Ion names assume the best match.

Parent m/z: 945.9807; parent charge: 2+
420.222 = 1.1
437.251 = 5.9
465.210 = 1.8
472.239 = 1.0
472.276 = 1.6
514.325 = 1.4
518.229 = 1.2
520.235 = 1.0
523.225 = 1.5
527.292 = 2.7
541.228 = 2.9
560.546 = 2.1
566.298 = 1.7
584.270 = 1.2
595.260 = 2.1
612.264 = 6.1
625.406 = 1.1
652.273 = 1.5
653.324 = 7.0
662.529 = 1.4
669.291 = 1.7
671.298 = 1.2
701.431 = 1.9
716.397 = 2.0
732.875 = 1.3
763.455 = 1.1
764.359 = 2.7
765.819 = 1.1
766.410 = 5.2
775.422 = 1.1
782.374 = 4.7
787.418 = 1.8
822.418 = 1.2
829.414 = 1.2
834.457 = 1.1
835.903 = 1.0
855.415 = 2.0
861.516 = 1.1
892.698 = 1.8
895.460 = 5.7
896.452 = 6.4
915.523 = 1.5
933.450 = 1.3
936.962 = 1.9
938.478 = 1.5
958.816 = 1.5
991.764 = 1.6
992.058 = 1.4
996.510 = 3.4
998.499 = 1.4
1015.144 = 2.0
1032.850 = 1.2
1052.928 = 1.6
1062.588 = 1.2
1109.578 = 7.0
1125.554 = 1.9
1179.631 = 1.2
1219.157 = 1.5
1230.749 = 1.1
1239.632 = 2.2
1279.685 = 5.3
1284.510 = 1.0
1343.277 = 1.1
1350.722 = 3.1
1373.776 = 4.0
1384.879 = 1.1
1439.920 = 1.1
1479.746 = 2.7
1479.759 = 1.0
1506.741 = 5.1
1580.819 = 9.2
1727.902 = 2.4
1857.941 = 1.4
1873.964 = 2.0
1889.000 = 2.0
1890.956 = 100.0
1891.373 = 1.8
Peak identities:
  437.251 y3 +YVR
  566.298 y4 +E
  653.324 y5 +S
  766.410 y6 +L
  895.460 y7 +E
  1109.578 y8 +K[hydroxyisobutyryl]
  1279.685 y10 +GL
  1350.722 y11 +A
  1479.759 y12 +E
  1580.819 y13 +T
  1727.902 y14 +F
  541.228 b4
  612.264 b5 +A
  669.291 b6 +G
  782.374 b7 +L
  996.510 b8 +K[hydroxyisobutyryl]
  1125.554 b9 +E
  420.222 y3-NH3
  523.225 b4-H2O
  764.359 b7-H2O
  584.270 a5
  936.962 precursor-H2O 2+
  1890.956 precursor
Proposed peptide: YFTEAGLK[hydroxyisobutyryl]ELSEYVR
Est. probability: 0.90
Theoretical neutral mass: 1889.9411 Da
Bonds covered: 12 of 14
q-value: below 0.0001
Protein match: eIF5-mimic protein 2 (Bzw1, Q9CQC6)
Species: Mus musculus
Measured neutral mass: 1889.947 Da

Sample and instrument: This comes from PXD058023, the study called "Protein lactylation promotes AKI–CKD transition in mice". Derived from Mus musculus. Sample details: material: kidney. Peptides were produced with trypsin as the protease. What were the spectra measured on? timsTOF Pro. Processing: isotope clusters collapsed and converted to charge 1; other peaks left as measured.